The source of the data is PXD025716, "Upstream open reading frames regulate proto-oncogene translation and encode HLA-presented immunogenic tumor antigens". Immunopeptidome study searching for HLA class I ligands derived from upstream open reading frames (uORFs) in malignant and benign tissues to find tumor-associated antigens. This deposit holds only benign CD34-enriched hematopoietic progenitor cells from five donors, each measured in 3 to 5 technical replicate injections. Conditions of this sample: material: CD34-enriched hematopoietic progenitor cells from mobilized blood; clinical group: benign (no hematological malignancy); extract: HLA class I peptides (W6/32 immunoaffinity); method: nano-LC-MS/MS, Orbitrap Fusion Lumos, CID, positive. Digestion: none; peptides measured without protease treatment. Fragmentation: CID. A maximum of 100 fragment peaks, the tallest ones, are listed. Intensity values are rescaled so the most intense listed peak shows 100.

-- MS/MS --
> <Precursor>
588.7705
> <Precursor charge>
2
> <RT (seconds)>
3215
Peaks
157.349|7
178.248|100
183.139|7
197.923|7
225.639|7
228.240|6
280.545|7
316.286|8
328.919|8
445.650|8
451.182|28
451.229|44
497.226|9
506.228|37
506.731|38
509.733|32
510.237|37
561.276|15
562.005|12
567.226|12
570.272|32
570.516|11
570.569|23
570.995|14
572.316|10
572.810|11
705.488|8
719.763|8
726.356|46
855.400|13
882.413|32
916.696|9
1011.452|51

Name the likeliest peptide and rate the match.
ASYEFQREF
ID confidence: very strong, 99%
Lower-ranked matches: none

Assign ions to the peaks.
1011.45 [b8], 726.36 [y5], 451.23 [y3], 506.73 [b8++ isotope], 510.24 [y7++ isotope], 506.23 [b8++], 882.41 [b7], 509.73 [y7++], 451.18 [b4], 561.28 [y4-H2O], 855.40 [y6], 497.23 [b8-H2O++]